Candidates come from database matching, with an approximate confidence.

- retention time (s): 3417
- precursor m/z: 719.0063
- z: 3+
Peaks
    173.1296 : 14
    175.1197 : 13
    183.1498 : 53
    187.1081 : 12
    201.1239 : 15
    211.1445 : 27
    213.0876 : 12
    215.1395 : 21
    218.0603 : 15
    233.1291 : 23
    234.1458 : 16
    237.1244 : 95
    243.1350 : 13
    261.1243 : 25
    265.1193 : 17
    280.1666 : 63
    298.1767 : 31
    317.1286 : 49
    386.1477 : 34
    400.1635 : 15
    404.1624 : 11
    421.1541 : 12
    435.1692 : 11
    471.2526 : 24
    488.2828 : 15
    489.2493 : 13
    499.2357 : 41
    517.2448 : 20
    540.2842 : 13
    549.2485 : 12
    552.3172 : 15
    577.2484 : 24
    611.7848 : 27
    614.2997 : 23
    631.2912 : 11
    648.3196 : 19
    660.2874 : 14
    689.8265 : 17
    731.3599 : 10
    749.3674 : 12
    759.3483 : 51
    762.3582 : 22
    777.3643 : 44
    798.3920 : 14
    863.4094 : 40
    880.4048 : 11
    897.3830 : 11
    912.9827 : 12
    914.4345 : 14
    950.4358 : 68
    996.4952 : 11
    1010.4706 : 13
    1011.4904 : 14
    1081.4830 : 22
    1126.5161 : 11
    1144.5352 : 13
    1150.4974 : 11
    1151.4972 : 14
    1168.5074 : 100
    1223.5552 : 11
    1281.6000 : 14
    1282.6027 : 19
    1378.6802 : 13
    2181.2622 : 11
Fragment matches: y4+ = 488.28 | y5+ = 648.32 | y6+ = 762.36 | y7+ = 863.41 | y8+ = 950.44 | y9+ = 1081.48 | y10+ = 1168.51 | y11+ = 1281.60 | y12++ = 689.83 | b2+ = 218.06 | b3+ = 317.13 | b4+ = 404.16 | b5+ = 517.24 | b6+ = 614.30 | b7+ = 777.36 | y4-NH3+ = 471.25 | y5-NH3+ = 631.29 | y10-H2O+ = 1150.50 | y10-NH3+ = 1151.50 | b4-H2O+ = 386.15 | b5-H2O+ = 499.24 | b7-H2O+ = 759.35 | a5+ = 489.25 | a7+ = 749.37 | int. SI-CO = 173.13 | int. IP-CO = 183.15 | int. VS = 187.11 | int. SI = 201.12 | int. IP = 211.14 | int. PY-CO = 233.13 | int. PY = 261.12 | int. SIP-H2O = 280.17 | int. SIP = 298.18 | y11+ isotope = 1282.60
Top candidate: C[Carbamidomethyl]GVSIPYPISMSTNC[Carbamidomethyl]NNIK
Certainty: 0.99
Modified residues: carbamidomethylation on C1 and carbamidomethylation on C15; Share of listed intensity explained: 66%; Bonds covered: 14 of 18; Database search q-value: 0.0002; Protein match: Non-specific lipid-transfer protein 3 (LTP3, Q9LLR7); Location: 97-115

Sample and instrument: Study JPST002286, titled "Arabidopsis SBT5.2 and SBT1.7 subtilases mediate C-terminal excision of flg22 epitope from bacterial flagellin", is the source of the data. Experimental condition: organism: Arabidopsis thaliana; strain: Columbia; material: submerged culture medium; genotype: wild type; medium: B5 liquid medium with 1% sucrose; extract: Lys-C/trypsin digest. Protease: trypsin. Acquired on Q Exactive with HCD.